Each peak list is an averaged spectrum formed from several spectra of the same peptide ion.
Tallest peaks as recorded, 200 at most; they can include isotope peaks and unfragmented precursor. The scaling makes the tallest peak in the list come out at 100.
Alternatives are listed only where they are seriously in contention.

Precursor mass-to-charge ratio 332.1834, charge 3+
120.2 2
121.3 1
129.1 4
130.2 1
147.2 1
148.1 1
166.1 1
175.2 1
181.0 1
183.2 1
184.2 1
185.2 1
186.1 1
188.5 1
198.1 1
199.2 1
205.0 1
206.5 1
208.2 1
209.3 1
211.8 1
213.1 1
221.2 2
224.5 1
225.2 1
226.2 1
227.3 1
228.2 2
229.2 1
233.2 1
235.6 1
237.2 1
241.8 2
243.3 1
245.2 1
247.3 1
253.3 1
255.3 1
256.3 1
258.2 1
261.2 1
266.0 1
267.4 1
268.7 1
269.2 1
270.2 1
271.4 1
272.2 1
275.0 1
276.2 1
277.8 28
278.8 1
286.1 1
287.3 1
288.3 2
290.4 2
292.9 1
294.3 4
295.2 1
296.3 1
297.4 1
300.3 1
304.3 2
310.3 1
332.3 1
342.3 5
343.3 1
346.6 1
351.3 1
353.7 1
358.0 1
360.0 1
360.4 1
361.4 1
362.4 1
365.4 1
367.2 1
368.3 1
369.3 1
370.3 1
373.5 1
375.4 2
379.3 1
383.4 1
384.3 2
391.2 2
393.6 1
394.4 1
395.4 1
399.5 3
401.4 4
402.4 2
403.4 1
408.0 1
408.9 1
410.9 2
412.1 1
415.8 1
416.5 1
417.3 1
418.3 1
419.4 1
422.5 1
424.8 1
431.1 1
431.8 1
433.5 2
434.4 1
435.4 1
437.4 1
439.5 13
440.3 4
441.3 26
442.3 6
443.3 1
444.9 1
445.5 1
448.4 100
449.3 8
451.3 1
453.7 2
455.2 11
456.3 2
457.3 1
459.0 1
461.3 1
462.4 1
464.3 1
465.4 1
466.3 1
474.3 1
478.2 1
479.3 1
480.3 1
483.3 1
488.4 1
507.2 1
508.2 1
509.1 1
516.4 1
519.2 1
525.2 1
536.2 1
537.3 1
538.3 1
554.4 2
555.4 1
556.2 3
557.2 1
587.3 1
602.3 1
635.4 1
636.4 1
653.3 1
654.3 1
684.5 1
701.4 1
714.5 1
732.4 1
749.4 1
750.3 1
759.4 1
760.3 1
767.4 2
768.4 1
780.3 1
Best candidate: VKNPDFFK (near certain)
Elemental formula: C48H71N11O12 | From protein: Cyclopropane-fatty-acyl-phospholipid synthase (cfa, P0A9H7) | Location: 41-48 | Taxon: Escherichia coli | Residues the ladder does not order: F7-K8
Assigned peaks: 448.4 y7^2+, 277.8 b5^2+, 441.3 y3, 439.5 y7-H2O^2+ or b4, 442.3 y3 isotope, 342.3 b3, 129.1 y1-H2O, 294.3 y2, 556.2 y4, 228.2 b2, 767.4 y6, 557.2 y4 isotope, 768.4 y6 isotope

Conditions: The sample was obtained from Escherichia coli. Fragmentation type: CID. Fragments were measured at unit resolution, so match them within 0.5 m/z.